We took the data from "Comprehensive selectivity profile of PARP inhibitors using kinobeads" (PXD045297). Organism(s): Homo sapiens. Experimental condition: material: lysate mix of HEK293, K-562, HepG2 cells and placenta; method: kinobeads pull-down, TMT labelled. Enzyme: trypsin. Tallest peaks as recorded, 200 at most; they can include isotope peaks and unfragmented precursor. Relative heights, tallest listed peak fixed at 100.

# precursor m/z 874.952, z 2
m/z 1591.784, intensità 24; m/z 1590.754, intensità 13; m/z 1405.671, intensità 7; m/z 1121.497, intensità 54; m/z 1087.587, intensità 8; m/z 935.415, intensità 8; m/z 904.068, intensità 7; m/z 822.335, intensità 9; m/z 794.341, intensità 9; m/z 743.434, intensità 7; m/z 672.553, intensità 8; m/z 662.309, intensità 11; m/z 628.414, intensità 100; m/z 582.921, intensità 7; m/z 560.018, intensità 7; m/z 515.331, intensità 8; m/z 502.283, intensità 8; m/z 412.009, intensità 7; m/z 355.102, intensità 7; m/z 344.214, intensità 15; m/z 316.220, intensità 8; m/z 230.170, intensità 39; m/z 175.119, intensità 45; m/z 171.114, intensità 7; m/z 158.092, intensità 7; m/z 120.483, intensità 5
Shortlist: {"(tmt)-NGTC(cam)C(cam)IADLGLAVR": "very high"}
Mods: a TMT 6/10/11-plex tag on the N-terminus, carbamidomethylation on C4 and carbamidomethylation on C5
Elemental formula: C69[13C]4H126N21[15N]O23S2
Explained intensity: 79%
Cleavages seen: 9 of 13
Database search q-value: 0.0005
Source protein: TGF-beta receptor type-1 (TGFBR1, P36897)
Position in protein: 344-357
Organism: Homo sapiens
Residues the ladder does not order: G2-T3, G10-V13
Peaks accounted for: y1 (175.119); y5 (515.331); y6 (628.414); y7 (743.434); y10 (1087.587); y13 (1405.671); b1 (344.214); b3 (502.283); b4 (662.309); b5 (822.335); b6 (935.415); b8 (1121.497); y1-17 (158.092); a1 (316.220); internal LG (171.114); intact tag (230.170)